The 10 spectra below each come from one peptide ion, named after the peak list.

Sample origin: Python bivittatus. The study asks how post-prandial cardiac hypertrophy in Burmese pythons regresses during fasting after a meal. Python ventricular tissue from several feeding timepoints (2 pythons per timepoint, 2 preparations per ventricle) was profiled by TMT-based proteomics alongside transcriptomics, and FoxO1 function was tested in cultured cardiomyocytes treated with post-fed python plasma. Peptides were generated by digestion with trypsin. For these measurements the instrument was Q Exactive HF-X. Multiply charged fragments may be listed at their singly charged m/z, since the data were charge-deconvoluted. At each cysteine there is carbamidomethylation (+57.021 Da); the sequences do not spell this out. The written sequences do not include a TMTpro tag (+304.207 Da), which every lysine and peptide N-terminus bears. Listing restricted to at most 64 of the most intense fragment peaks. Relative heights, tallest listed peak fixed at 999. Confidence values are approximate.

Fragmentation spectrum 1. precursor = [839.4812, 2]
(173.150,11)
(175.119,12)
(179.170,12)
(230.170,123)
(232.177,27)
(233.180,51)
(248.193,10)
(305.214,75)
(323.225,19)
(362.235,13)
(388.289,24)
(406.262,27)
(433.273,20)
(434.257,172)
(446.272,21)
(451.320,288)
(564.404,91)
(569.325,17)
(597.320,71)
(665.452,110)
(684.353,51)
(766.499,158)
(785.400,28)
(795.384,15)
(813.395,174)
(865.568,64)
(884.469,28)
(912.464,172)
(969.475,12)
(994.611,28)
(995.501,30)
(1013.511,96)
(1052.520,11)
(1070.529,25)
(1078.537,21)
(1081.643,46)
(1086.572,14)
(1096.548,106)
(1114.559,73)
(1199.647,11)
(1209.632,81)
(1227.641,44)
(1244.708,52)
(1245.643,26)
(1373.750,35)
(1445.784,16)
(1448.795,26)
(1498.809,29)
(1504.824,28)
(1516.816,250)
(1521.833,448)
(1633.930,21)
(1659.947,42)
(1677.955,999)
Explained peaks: y1 +K at 451.320; y2 +I at 564.404; y3 +T at 665.452; y4 +T at 766.499; y5 +V at 865.568; y6 +E at 994.611; y7 +S at 1081.643; y8 +Y at 1244.708; b1 +E at 434.257; b2 +Y at 597.320; b3 +S at 684.353; b4 +E at 813.395; b5 +V at 912.464; b6 +T at 1013.511; b7 +T at 1114.559; b8 +I at 1227.641; b4-H2O at 795.384; b6-H2O at 995.501; b7-H2O at 1096.548; b8-H2O at 1209.632; a1 at 406.262; a2 at 569.325; a4 at 785.400; a5 at 884.469; a8 at 1199.647; precursor at 1677.955; whole tag at 305.214
Proposed peptides:
1) EYSEVTTIK [very strong]

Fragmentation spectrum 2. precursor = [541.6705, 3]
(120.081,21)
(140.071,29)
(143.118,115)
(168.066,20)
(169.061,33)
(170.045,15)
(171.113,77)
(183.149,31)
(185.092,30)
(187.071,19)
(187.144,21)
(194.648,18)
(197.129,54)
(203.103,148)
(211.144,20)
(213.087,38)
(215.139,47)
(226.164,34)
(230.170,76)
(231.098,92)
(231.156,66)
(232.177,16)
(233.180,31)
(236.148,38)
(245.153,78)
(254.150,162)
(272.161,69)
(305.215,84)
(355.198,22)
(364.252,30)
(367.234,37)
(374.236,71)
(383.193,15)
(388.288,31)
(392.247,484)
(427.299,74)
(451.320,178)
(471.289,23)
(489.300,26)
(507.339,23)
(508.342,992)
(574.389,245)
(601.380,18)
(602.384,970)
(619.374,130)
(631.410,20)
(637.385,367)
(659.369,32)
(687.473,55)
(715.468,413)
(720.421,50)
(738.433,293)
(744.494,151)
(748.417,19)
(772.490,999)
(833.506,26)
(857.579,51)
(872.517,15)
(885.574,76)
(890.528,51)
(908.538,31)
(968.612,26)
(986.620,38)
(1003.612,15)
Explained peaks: y1 +K at 451.320; y1++ at 226.164; y2 +G at 508.342; y3 +E at 637.385; y4 +T at 738.433; y6 +GL at 908.538; b1 +S at 392.247; b2 +P at 489.300; b3 +I at 602.384; b4 +L at 715.468; b5 +G at 772.490; b6 +L at 885.574; b7 +T at 986.620; y3-H2O at 619.374; y4-H2O at 720.421; y5-H2O at 833.506; y6-H2O at 890.528; y7-H2O at 1003.612; b2-H2O at 471.289; b7-H2O at 968.612; a1 at 364.252; a3 at 574.389; a4 at 687.473; a5 at 744.494; a6 at 857.579; internal-LG-CO at 143.118; internal-EG-H2O at 169.061; internal-LG at 171.113; internal-PI-CO at 183.149; internal-EG at 187.071; internal-LT-CO at 187.144; internal-LT-H2O at 197.129; internal-TE-CO at 203.103; internal-PI at 211.144; internal-TE-H2O at 213.087; internal-LT at 215.139; internal-TE at 231.098; internal-GLT-H2O at 254.150; internal-GLT at 272.161; whole tag at 305.215
Proposed peptides:
1) SPILGLTEGK [very strong]

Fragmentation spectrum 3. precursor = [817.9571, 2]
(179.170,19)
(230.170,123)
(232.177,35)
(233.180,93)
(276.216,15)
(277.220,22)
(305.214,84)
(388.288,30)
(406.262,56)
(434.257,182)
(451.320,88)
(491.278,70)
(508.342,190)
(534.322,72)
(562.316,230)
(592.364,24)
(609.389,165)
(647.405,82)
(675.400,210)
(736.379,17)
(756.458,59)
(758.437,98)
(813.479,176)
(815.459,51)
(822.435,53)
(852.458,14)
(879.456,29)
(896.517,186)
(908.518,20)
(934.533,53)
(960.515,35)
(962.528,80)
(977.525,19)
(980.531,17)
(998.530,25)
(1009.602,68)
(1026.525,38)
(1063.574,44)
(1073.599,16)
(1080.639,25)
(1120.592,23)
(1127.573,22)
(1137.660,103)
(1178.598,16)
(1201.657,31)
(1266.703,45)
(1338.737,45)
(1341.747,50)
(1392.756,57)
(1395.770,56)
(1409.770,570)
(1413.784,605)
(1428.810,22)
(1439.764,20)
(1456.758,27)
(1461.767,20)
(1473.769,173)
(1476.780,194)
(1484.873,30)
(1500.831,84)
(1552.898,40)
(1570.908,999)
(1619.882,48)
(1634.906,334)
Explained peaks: y1 +K at 451.320; y2 +G at 508.342; y3 +T at 609.389; y4 +F at 756.458; y5 +G at 813.479; y6 +M(+15.99) at 960.515; y7 +L at 1073.599; y9 +GA at 1201.657; b1 +E at 434.257; b2 +G at 491.278; b3 +A at 562.316; b4 +L at 675.400; b5 +M(+15.99) at 822.435; b6 +G at 879.456; b7 +F at 1026.525; b8 +T at 1127.573; y3-NH3 at 592.364; y6-CH4SO at 896.517; y7-CH4SO at 1009.602; y8-CH4SO at 1080.639; y9-CH4SO at 1137.660; b5-CH4SO at 758.437; b6-CH4SO at 815.459; b7-CH4SO at 962.528; b8-CH4SO at 1063.574; b9-CH4SO at 1120.592; a1 at 406.262; a3 at 534.322; a4 at 647.405; a7 at 998.530; precursor at 1634.906; whole tag at 305.214
Proposed peptides:
1) EGALM(+15.99)GFTGK [very strong]

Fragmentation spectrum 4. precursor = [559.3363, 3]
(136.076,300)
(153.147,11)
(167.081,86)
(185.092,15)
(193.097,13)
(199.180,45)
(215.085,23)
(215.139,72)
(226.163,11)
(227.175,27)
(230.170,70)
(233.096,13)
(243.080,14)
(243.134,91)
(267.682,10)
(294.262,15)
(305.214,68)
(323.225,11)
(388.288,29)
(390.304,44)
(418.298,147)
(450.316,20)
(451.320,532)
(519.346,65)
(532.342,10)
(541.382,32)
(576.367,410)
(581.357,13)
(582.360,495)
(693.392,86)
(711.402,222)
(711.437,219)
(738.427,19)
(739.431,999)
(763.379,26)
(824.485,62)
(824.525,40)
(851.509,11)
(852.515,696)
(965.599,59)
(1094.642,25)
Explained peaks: y1 +K at 451.320; y1++ at 226.163; y2 +M at 582.360; y3 +E at 711.402; y4 +L at 824.485; b1 +I at 418.298; b2 +T at 519.346; b3 +G at 576.367; b4 +Y at 739.431; b5 +L at 852.515; b6 +L at 965.599; b7 +E at 1094.642; y3-H2O at 693.392; a1 at 390.304; a4 at 711.437; a5 at 824.525; internal-LL-CO at 199.180; internal-LE-CO at 215.139; internal-LL at 227.175; internal-LE at 243.134; imm. Y at 136.076; whole tag at 305.214
Proposed peptides:
1) ITGYLLEMK [very strong]

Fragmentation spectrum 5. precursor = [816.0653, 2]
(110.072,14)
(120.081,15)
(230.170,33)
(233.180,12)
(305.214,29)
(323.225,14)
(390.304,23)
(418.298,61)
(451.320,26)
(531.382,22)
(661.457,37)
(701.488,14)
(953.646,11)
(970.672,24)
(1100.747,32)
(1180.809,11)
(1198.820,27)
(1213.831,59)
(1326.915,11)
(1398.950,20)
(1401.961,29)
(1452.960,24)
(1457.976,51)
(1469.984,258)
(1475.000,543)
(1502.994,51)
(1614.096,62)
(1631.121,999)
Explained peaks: y1 +K at 451.320; y3 +PL at 661.457; y7 at 1100.747; y8 +I at 1213.831; b1 +I at 418.298; b2 +I at 531.382; b4 +GL at 701.488; b6 +LR at 970.672; b8 +PL at 1180.809; b6-NH3 at 953.646; a1 at 390.304; precursor at 1631.121; whole tag at 305.214
Proposed peptides:
1) IIGLLRPLK [strong]

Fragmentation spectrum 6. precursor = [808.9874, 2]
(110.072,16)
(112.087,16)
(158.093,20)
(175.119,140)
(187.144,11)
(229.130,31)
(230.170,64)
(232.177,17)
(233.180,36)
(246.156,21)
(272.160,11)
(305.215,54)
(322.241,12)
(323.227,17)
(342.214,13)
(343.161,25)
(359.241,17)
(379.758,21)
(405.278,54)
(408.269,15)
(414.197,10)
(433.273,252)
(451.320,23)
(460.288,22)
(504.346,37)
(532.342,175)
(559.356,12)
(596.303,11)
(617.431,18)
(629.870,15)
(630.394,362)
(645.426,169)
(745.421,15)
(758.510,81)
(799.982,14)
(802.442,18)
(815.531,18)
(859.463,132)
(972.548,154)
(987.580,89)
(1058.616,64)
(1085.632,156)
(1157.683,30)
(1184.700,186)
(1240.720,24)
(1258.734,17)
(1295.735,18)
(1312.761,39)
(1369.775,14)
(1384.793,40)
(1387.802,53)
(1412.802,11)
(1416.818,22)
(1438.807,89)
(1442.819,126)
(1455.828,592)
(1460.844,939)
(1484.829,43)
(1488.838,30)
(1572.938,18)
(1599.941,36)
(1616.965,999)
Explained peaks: y1 +R at 175.119; y2 +A at 246.156; y3 +I at 359.241; y4 +T at 460.288; y5 +V at 559.356; y6 +A at 630.394; y7 +D at 745.421; y8 +G at 802.442; y9 +G at 859.463; y10 +L at 972.548; y11 +I at 1085.632; y12 +V at 1184.700; b1 +Q at 433.273; b2 +V at 532.342; b3 +I at 645.426; b4 +L at 758.510; b5 +G at 815.531; b7 +GD at 987.580; b8 +A at 1058.616; b9 +V at 1157.683; b10 +T at 1258.734; y1-NH3 at 158.093; y2-NH3 at 229.130; y3-NH3 at 342.214; b10-H2O at 1240.720; a1 at 405.278; a2 at 504.346; a3 at 617.431; precursor-H2O++ at 799.982; precursor at 1616.965; internal-AVT at 272.160; internal-LGGD at 343.161; imm. R-NH3 at 112.087; whole tag at 305.215
Proposed peptides:
1) QVILGGDAVTIAR [very strong]

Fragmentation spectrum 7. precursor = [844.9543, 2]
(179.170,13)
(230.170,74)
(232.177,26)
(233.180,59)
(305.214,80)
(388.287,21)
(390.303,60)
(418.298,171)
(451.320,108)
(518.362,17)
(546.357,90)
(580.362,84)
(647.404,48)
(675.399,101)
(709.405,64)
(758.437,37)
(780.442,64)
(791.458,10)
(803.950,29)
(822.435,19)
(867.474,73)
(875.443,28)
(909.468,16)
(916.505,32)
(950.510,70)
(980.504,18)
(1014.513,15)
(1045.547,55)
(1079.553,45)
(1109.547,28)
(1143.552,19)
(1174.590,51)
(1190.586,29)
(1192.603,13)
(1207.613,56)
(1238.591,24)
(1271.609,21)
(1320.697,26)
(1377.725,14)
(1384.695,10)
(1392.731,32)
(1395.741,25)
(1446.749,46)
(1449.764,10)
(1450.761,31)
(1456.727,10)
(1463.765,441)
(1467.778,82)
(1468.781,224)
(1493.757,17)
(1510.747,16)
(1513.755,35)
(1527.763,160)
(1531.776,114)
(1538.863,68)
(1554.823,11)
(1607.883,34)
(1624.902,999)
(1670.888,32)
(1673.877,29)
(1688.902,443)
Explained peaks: y1 +K at 451.320; y2 +E at 580.362; y3 +E at 709.405; y4 +A at 780.442; y5 +S at 867.474; y6 +M(+15.99) at 1014.513; y7 +E at 1143.552; y8 +Q at 1271.609; b1 +L at 418.298; b2 +Q at 546.357; b3 +E at 675.399; b4 +M(+15.99) at 822.435; b5 +S at 909.468; b6 +A at 980.504; b7 +E at 1109.547; b8 +E at 1238.591; y6-CH4SO at 950.510; y7-CH4SO at 1079.553; y8-CH4SO at 1207.613; b4-CH4SO at 758.437; b6-CH4SO at 916.505; b7-CH4SO at 1045.547; b8-CH4SO at 1174.590; a1 at 390.303; a2 at 518.362; a3 at 647.404; precursor at 1688.902; whole tag at 305.214
Proposed peptides:
1) LQEM(+15.99)SAEEK [very strong]

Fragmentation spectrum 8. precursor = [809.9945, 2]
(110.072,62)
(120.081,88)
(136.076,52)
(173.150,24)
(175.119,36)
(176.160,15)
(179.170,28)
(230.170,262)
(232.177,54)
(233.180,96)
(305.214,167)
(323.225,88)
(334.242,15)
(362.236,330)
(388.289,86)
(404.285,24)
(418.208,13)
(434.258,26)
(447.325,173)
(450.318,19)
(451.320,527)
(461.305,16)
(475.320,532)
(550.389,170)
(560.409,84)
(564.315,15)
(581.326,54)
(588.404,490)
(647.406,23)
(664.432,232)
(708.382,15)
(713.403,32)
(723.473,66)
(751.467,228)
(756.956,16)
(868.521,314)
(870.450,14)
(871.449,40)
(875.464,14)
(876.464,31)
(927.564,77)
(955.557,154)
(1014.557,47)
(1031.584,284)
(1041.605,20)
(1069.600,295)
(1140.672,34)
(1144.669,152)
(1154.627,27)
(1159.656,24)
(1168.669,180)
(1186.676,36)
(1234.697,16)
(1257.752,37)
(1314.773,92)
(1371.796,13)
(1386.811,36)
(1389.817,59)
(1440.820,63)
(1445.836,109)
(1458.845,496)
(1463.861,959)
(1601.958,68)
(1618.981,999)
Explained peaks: y1 +K at 451.320; y2 +V at 550.389; y3 +N at 664.432; y5 +GF at 868.521; y6 +Y at 1031.584; y7 +I at 1144.669; y8 +I at 1257.752; b1 +G at 362.236; b2 +I at 475.320; b3 +I at 588.404; b4 +Y at 751.467; b6 +GF at 955.557; b7 +N at 1069.600; b8 +V at 1168.669; y3-NH3 at 647.406; y6-NH3 at 1014.557; a1 at 334.242; a2 at 447.325; a3 at 560.409; a4 at 723.473; a6 at 927.564; a7 at 1041.605; a8 at 1140.672; precursor at 1618.981; internal-GFNV at 418.208; imm. F at 120.081; imm. Y at 136.076; whole tag at 305.214
Proposed peptides:
1) GIIYGFNVK [very strong]

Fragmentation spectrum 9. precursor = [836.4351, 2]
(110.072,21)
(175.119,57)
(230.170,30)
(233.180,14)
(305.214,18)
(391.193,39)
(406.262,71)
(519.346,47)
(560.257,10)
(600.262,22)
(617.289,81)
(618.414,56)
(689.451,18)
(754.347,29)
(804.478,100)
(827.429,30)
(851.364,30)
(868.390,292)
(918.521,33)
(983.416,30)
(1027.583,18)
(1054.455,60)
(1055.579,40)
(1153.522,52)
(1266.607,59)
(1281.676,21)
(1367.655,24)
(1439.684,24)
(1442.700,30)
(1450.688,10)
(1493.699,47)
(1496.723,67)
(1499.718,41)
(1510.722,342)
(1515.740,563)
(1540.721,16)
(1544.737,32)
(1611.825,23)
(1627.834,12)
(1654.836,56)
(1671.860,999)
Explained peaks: y1 +R at 175.119; y3 +SE at 391.193; y5 +PE at 617.289; y6 +H at 754.347; y7 +N at 868.390; y8 +D at 983.416; y9 +A at 1054.455; y10 +V at 1153.522; y11 +L at 1266.607; b1 +T at 406.262; b2 +L at 519.346; b3 +V at 618.414; b4 +A at 689.451; b5 +D at 804.478; b6 +N at 918.521; b7 +H at 1055.579; b9 +PE at 1281.676; y5-NH3 at 600.262; y7-NH3 at 851.364; a7 at 1027.583; precursor-H2O++ at 827.429; precursor at 1671.860; imm. H at 110.072; whole tag at 305.214
Proposed peptides:
1) TLVADNHPESER [very strong]

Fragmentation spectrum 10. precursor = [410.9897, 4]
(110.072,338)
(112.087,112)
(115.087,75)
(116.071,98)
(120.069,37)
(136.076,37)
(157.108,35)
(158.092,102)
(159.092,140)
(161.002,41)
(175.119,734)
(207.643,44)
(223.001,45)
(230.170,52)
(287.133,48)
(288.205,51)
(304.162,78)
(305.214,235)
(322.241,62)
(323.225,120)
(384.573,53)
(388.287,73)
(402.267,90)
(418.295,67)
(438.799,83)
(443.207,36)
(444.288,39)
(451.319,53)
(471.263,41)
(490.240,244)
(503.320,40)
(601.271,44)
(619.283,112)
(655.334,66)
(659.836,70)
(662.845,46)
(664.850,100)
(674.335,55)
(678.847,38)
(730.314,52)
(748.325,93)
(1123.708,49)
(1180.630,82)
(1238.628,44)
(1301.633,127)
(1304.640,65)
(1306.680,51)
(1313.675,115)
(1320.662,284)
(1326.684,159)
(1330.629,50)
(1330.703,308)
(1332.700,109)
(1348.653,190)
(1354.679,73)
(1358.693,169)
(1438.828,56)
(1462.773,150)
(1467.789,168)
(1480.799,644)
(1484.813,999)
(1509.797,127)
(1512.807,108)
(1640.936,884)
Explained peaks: y1 +R at 175.119; y2 +E at 304.162; y3 +W at 490.240; y4 +E at 619.283; y5 +E at 748.325; y6 +K at 1180.630; b4+++ at 384.573; y1-H2O at 157.108; y1-NH3 at 158.092; y2-NH3 at 287.133; y4-H2O at 601.271; y5-H2O at 730.314; b2-NH3++ at 438.799; b3-NH3++ at 503.320; precursor at 1640.936; imm. R-NH3 at 112.087; imm. W at 159.092; whole tag at 305.214
Proposed peptides:
1) RKEEWER [very strong]